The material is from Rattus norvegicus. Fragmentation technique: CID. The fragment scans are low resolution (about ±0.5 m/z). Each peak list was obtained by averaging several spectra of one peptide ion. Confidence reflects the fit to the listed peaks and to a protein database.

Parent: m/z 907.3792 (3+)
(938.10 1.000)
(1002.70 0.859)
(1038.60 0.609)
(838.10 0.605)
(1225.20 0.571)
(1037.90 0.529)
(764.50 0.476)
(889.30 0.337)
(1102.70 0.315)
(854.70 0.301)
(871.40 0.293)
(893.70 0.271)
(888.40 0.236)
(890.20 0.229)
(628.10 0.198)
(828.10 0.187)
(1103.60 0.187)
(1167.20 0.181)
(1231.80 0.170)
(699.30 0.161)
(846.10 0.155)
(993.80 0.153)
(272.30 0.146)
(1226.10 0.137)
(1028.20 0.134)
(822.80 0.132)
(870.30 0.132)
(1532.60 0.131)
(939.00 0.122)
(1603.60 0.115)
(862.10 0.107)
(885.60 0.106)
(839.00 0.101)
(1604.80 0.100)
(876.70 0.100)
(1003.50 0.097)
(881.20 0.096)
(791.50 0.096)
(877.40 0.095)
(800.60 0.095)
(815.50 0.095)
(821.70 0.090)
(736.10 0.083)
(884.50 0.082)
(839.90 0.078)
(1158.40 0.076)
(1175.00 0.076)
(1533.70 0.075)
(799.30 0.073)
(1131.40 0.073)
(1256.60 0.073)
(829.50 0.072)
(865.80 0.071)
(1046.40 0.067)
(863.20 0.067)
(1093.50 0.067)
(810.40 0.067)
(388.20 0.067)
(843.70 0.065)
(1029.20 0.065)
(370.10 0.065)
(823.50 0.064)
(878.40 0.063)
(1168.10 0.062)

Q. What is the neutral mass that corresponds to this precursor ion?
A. It comes to 2719.116 Da, via (m/z − 1.00728) × 3.

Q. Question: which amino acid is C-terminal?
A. The residue is arginine (R).

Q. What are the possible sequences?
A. EEEEEAEAEFGEEDLFHQQGDPR (0.99)

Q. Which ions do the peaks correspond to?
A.
272.30	y2
388.20	b3
628.10	b5-18
699.30	b6-18
736.10	y12^2+
764.50	y13^2+
821.70	y21^3+
838.10	y14^2+
846.10	b7
889.30	a8
938.10	y16^2+
1002.70	y17^2+
1037.90	y18^2+
1046.40	b9
1093.50	y19-18^2+
1102.70	y19^2+
1167.20	y20^2+
1225.20	b21^2+
1231.80	y21^2+